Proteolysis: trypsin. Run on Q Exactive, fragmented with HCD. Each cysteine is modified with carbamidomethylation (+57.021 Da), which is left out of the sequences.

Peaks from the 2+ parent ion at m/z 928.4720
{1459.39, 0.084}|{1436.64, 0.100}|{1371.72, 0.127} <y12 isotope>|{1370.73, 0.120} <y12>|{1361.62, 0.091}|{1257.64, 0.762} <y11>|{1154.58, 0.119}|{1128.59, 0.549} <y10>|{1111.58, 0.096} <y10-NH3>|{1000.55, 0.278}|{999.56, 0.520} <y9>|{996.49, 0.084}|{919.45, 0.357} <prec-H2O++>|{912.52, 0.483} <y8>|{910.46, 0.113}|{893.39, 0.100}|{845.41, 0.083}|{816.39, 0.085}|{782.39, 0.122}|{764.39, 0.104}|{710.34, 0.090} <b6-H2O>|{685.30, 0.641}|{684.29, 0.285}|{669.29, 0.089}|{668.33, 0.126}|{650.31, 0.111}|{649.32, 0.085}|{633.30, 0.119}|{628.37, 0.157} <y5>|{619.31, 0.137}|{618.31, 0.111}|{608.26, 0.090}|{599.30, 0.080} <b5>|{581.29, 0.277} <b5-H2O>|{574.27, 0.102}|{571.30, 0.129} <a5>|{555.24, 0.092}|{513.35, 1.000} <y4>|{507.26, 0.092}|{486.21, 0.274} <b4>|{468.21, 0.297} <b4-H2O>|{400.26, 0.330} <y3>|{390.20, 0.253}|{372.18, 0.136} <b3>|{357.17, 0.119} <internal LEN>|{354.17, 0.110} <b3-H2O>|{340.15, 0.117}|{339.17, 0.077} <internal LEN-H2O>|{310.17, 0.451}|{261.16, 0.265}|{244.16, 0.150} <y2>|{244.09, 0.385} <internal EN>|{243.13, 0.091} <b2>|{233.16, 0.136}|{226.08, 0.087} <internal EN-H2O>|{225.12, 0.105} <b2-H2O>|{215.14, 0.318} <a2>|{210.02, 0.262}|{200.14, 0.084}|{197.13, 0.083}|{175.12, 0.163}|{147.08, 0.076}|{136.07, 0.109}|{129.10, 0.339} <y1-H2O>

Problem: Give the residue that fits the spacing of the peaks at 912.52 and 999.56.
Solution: The difference is 87.04, which corresponds to serine (S), residue mass 87.03.

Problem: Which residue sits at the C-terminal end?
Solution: Lysine (K).

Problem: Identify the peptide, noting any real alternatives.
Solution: ELENLEESGNLDLRPK
Estimated confidence: 0.99
Alternative assignments: n/a

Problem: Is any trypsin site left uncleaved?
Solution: Zero missed sites.

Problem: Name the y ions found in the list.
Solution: y2, y3, y4, y5, y8, y9, y10, y11 and y12.

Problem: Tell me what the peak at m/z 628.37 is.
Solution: m/z 628.37 is identified as y5, representing the last 5 residues (DLRPK), charge 1+.